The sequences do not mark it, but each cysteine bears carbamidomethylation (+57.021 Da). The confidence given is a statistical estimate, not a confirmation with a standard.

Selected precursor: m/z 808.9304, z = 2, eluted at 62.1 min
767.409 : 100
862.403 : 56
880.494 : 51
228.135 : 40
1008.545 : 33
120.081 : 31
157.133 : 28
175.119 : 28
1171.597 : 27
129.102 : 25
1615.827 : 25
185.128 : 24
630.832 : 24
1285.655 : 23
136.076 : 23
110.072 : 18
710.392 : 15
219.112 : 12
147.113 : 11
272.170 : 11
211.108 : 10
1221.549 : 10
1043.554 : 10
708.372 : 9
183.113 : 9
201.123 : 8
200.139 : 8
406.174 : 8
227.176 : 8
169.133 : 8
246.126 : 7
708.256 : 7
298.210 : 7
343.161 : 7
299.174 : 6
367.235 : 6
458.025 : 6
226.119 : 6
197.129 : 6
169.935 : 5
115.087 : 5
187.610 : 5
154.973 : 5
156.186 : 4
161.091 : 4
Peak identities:
767.409	y7
880.494	y8
228.135	internal IN
1008.545	y9
120.081	imm. F
157.133	internal AI-CO
175.119	y1
1171.597	y10
185.128	internal AI
1285.655	y11
136.076	imm. Y
710.392	y6
219.112	b2
272.170	y2
200.139	internal IN-CO
Ranking:
* FAINYQLGPNLNPR (confidence 99%)
Mods: none; Calculated monoisotopic mass: 1615.8471 Da; Matched intensity: 58%; Backbone bonds with an ion: 9 of 13; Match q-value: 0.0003; Protein: Galectin (408848, A0A7M7R6Q6); Location: 40-53; Organism: Apis mellifera; Measured neutral mass: 1615.846 Da; Order taken from the database: F1-A2, P9-N12

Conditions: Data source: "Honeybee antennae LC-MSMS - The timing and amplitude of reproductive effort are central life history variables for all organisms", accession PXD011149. This one is from Apis mellifera. Digested with trypsin. Source instrument: Q Exactive.